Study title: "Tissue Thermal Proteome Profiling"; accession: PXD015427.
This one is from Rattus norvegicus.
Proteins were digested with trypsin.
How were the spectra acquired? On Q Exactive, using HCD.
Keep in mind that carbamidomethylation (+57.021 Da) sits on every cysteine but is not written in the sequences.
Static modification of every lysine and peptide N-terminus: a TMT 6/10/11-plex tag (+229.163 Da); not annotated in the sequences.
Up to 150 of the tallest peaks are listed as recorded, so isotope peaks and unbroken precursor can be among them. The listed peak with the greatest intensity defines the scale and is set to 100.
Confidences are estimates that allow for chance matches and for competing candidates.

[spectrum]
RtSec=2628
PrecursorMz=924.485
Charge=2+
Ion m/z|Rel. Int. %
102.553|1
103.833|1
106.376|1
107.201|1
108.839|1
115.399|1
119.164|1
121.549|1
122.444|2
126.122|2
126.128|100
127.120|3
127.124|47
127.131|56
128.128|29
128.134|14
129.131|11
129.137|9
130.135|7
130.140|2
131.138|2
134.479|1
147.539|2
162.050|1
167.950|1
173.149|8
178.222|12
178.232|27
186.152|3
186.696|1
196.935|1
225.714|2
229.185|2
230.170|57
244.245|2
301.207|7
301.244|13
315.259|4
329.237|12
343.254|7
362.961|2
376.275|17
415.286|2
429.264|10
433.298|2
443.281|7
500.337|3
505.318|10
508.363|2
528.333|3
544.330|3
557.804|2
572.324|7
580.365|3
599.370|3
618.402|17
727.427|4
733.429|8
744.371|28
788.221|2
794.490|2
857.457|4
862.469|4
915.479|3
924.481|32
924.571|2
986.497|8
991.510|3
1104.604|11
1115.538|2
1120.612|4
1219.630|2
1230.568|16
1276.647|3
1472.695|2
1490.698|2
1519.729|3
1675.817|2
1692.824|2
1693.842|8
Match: VNEGDLEEDLEK
Estimated confidence: 99%
PTMs: only the fixed ones
Formula: C73[13C]8H132N16[15N]2O30
Intensity explained: 79%
Bond coverage: 11 of 11
Species: Rattus norvegicus
Measured neutral mass: 1846.955 Da
Order not fixed by the main ion series: none
Labelled peaks:
m/z 126.122: reporter
m/z 126.128: reporter
m/z 127.120: reporter
m/z 127.124: reporter
m/z 127.131: reporter
m/z 128.128: reporter
m/z 128.134: reporter
m/z 129.131: reporter
m/z 129.137: reporter
m/z 130.135: reporter
m/z 130.140: reporter
m/z 131.138: reporter
m/z 230.170: tag ion
m/z 301.244: a1
m/z 329.237: b1
m/z 376.275: y1
m/z 415.286: a2
m/z 443.281: b2
m/z 505.318: y2
m/z 544.330: a3
m/z 572.324: b3
m/z 618.402: y3
m/z 733.429: y4
m/z 744.371: b5
m/z 857.457: b6
m/z 862.469: y5
m/z 915.479: p-H2O++
m/z 924.481: p++
m/z 986.497: b7
m/z 991.510: y6
m/z 1104.604: y7
m/z 1115.538: b8
m/z 1219.630: y8
m/z 1230.568: b9
m/z 1276.647: y9
m/z 1472.695: b11
m/z 1519.729: y11
Looks chimeric with: AQVAQPGGDTIFGK (2+, m/z 924.03): b2 429.264, y2 433.298, b3 528.333, y3 580.365, b4 599.370, b5 727.427, y9 1120.612